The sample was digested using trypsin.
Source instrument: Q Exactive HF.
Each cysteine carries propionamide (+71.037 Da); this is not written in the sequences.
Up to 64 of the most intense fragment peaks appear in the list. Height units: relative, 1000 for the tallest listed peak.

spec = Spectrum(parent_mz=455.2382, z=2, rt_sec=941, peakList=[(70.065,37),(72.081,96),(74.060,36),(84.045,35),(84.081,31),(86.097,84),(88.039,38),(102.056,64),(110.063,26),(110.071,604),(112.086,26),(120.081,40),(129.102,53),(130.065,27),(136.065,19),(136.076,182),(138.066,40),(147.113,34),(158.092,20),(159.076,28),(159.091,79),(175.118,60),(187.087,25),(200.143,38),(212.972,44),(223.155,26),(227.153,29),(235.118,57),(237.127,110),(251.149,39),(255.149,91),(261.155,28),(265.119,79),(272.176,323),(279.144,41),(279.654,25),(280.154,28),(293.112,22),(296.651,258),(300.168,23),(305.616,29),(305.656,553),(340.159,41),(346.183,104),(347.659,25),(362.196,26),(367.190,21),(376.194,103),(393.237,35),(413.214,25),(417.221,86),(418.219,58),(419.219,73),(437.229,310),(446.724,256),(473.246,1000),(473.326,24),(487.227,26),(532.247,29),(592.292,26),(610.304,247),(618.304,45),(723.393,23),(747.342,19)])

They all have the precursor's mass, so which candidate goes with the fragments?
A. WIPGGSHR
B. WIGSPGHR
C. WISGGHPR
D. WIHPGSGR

D, namely WIHPGSGR.

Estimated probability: 99%
Peaks accounted for:
y1	175.118
y4	376.194
y5	473.246
y5 2+	237.127
y6	610.304
y6 2+	305.656
y7	723.393
y7 2+	362.196
b2	300.168
b3	437.229
y1-NH3	158.092
y6-H2O	592.292
y6-H2O 2+	296.651
b3-H2O	419.219
a2	272.176
precursor-NH3 2+	446.724
int(IH-CO)	223.155
int(HP)	235.118
int(IH)	251.149
immonium P	70.065
immonium L/I	86.097
immonium H	110.071
immonium R-NH3	112.086
immonium W	159.091
Probably mixed in: TTHFVEGGDAGNR, 3+, precursor 454.21. Ions: b3 340.159, y3 346.183, y4 417.221, b4 487.227, y5 532.247